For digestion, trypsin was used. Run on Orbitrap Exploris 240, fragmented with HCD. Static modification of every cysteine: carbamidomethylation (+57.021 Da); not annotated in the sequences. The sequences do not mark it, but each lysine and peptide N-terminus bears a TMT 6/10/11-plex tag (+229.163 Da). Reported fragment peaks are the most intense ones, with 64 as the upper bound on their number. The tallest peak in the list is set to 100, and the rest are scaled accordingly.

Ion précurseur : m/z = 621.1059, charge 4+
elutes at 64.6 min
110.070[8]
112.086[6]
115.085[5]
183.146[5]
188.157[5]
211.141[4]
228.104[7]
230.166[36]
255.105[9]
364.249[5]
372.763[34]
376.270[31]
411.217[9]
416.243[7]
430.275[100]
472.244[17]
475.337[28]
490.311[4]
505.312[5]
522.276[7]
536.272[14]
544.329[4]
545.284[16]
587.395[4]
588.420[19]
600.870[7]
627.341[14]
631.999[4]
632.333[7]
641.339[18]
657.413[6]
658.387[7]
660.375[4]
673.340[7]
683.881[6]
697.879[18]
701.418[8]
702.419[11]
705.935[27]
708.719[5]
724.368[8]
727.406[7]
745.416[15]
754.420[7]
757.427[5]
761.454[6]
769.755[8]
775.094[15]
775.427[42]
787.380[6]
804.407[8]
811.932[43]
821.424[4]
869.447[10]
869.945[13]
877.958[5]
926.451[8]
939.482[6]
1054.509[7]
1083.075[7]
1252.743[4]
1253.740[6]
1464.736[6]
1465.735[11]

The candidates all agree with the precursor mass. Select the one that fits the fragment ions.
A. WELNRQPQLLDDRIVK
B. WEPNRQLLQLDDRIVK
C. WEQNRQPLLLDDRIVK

C: WEQNRQPLLLDDRIVK. b and y ions matched in the spectrum: 16 for A, 13 for B and 21 for C.

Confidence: almost certain, 99%
Explained peaks: immonium R-NH3 112.086, int. PL-CO 183.146, int. PL 211.141, tag ion 230.166, y4-NH3++ 364.249, y4++ 372.763, y1 376.270, b1 416.243, y5++ 430.275, b5++ 472.244, y2 475.337, b6++ 536.272, y7++ 544.329, b2 545.284, y3 588.420, y8++ 600.870, b13+++ 631.999, b8-H2O++ 632.333, b8++ 641.339, y9++ 657.413, b3 673.340, b9++ 697.879, y10++ 705.935, b10-H2O++ 745.416, b10++ 754.420, y11-NH3++ 761.454, b4 787.380, b11++ 811.932, b12++ 869.447, b12++ 13C 869.945, b5-NH3 926.451, b6-NH3 1054.509